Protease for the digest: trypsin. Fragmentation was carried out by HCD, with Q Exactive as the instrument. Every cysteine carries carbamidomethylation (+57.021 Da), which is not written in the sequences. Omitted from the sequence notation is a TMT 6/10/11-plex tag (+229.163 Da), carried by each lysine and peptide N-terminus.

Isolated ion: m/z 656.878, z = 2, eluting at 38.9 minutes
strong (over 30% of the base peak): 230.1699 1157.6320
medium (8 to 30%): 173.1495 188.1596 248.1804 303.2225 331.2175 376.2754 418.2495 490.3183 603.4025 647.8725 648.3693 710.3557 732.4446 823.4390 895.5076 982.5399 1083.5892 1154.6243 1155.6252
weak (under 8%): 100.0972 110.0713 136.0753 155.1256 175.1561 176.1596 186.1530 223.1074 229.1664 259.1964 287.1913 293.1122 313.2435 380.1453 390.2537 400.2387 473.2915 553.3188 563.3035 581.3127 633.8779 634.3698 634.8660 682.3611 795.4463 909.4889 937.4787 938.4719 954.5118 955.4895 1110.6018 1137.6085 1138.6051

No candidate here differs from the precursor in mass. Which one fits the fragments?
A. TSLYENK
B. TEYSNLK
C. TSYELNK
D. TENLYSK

The peptide is TSYELNK (C).

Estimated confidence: 99%
Annotated peaks:
376.2754	y1+
490.3183	y2+
603.4025	y3+
732.4446	y4+
895.5076	y5+
982.5399	y6+
331.2175	b1+
418.2495	b2+
581.3127	b3+
710.3557	b4+
823.4390	b5+
937.4787	b6+
473.2915	y2-NH3+
400.2387	b2-H2O+
563.3035	b3-H2O+
303.2225	a1+
390.2537	a2+
553.3188	a3+
682.3611	a4+
795.4463	a5+
909.4889	a6+
647.8725	parent-H2O++
648.3693	parent-NH3++
293.1122	int YE
380.1453	int SYE
136.0753	immonium Y
230.1699	cleaved tag